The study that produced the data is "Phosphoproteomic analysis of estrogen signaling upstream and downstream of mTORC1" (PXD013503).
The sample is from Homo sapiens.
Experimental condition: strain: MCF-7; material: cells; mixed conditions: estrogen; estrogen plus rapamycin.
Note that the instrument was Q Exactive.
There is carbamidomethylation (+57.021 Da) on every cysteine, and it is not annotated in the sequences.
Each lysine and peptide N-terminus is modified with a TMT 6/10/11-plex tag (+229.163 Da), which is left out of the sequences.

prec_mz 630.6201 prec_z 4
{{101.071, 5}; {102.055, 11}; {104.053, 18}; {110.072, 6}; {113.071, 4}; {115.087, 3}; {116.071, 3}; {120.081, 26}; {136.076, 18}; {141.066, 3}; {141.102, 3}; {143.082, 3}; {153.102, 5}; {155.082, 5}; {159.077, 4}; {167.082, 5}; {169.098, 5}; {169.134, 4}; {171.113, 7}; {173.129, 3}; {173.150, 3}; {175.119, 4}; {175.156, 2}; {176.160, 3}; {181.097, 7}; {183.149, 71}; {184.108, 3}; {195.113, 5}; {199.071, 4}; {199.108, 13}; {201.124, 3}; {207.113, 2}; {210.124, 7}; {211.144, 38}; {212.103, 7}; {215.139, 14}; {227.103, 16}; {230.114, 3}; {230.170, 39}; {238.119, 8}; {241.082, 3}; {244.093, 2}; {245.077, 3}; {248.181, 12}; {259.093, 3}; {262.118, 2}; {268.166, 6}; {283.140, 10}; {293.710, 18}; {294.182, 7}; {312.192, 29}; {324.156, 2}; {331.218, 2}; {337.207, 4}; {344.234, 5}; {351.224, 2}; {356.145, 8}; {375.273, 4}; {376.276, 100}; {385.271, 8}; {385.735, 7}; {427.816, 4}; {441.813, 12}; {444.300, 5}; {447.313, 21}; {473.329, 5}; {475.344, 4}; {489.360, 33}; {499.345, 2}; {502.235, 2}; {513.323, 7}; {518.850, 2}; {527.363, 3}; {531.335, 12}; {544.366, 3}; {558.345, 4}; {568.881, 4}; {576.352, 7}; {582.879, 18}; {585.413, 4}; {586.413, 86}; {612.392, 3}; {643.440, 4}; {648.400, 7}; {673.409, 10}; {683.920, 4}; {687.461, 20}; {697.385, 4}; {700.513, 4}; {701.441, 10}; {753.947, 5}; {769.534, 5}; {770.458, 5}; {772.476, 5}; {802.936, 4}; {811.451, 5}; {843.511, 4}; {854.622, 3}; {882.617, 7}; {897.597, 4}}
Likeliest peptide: KIS(ph)LPGQMAGTPITPLK (very high)
Calculated mass: 2518.4567 Da
Precursor error: -2.1 ppm
Intensity explained: 47%
Species: Homo sapiens
Neutral mass: 2518.451 Da
Stretches of unproven order: K1-I2, S3-M8, A9-T11, P12-I13
Fragment ions:
101.071	imm. Q
104.053	imm. M
212.103	internal-AGT-H2O
230.114	internal-AGT
230.170	whole tag
268.166	internal-LPG
283.140	internal-PGQ
293.710	y3++
294.182	internal-TPI-H2O
312.192	internal-TPI
344.234	y4++
376.276	y1
385.271	b3-H3PO4++
441.813	b4-H3PO4++
489.360	y2
518.850	b6-H3PO4++
582.879	b7-H3PO4++
586.413	y3
648.400	b8-H3PO4++
683.920	b9-H3PO4++
687.461	y4
697.385	b8++
700.513	b2
769.534	b3-H3PO4
802.936	b11-H2O++
882.617	b4-H3PO4
897.597	y6